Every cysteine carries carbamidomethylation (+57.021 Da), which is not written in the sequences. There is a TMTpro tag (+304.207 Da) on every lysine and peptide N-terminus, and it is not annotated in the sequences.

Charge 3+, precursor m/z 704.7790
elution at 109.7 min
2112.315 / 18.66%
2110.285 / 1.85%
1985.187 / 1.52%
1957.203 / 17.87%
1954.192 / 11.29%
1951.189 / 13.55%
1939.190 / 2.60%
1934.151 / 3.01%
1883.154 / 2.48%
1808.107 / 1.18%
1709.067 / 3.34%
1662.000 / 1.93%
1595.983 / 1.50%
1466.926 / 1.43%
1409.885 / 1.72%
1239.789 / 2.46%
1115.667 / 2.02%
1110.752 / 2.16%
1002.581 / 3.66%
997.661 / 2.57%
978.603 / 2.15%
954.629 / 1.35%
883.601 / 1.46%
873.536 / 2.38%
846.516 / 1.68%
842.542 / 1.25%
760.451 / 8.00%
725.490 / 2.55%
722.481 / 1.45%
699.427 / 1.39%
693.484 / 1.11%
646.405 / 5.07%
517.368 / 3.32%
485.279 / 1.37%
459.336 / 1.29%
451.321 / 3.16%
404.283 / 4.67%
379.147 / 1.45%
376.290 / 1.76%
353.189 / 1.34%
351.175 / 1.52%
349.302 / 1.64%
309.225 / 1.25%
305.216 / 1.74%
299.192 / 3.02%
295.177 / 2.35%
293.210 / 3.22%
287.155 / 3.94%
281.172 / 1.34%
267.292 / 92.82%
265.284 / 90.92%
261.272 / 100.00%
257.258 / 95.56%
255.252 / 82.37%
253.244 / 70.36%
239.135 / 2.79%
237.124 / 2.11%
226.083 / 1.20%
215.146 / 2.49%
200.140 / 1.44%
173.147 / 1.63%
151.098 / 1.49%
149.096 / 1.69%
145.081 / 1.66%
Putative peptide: VLENIELNKK, probability 90%
Elemental formula: C77[13C]21H169N17[15N]6O26
Calculated mass: 2111.3136 Da
Error: +0.8 ppm
Explained intensity: 10%
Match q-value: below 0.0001
Precursor neutral mass: 2111.315 Da
Residues the ladder does not order: N8-K9
Labelled peaks:
2112.315 / 18.66% precursor
2110.285 / 1.85% unassigned
1985.187 / 1.52% unassigned
1957.203 / 17.87% unassigned
1954.192 / 11.29% unassigned
1951.189 / 13.55% unassigned
1939.190 / 2.60% unassigned
1934.151 / 3.01% unassigned
1883.154 / 2.48% unassigned
1808.107 / 1.18% unassigned
1709.067 / 3.34% y9
1662.000 / 1.93% b9
1595.983 / 1.50% y8
1466.926 / 1.43% y7
1409.885 / 1.72% unassigned
1239.789 / 2.46% y5
1115.667 / 2.02% b7
1110.752 / 2.16% y4
1002.581 / 3.66% b6
997.661 / 2.57% y3
978.603 / 2.15% unassigned
954.629 / 1.35% unassigned
883.601 / 1.46% unassigned
873.536 / 2.38% b5
846.516 / 1.68% y9-NH3²⁺
842.542 / 1.25% unassigned
760.451 / 8.00% b4
725.490 / 2.55% unassigned
722.481 / 1.45% unassigned
699.427 / 1.39% unassigned
693.484 / 1.11% unassigned
646.405 / 5.07% b3
517.368 / 3.32% b2
485.279 / 1.37% unassigned
459.336 / 1.29% unassigned
451.321 / 3.16% y1
404.283 / 4.67% b1
379.147 / 1.45% unassigned
376.290 / 1.76% a1
353.189 / 1.34% unassigned
351.175 / 1.52% unassigned
349.302 / 1.64% unassigned
309.225 / 1.25% unassigned
305.216 / 1.74% whole tag
299.192 / 3.02% unassigned
295.177 / 2.35% unassigned
293.210 / 3.22% unassigned
287.155 / 3.94% unassigned
281.172 / 1.34% unassigned
267.292 / 92.82% unassigned
265.284 / 90.92% unassigned
261.272 / 100.00% unassigned
257.258 / 95.56% unassigned
255.252 / 82.37% unassigned
253.244 / 70.36% unassigned
239.135 / 2.79% unassigned
237.124 / 2.11% unassigned
226.083 / 1.20% unassigned
215.146 / 2.49% unassigned
200.140 / 1.44% unassigned
173.147 / 1.63% unassigned
151.098 / 1.49% unassigned
149.096 / 1.69% unassigned
145.081 / 1.66% unassigned

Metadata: The sample was prepared from Cricetulus griseus. Experimental condition: run type: fraction series; strain: CHO-K1 GS; material: cells; extract: tryptic peptides, high pH reversed-phase fraction; fraction: fraction 3. Proteins were cut into peptides with trypsin. Mass spectrometer: timsTOF Pro.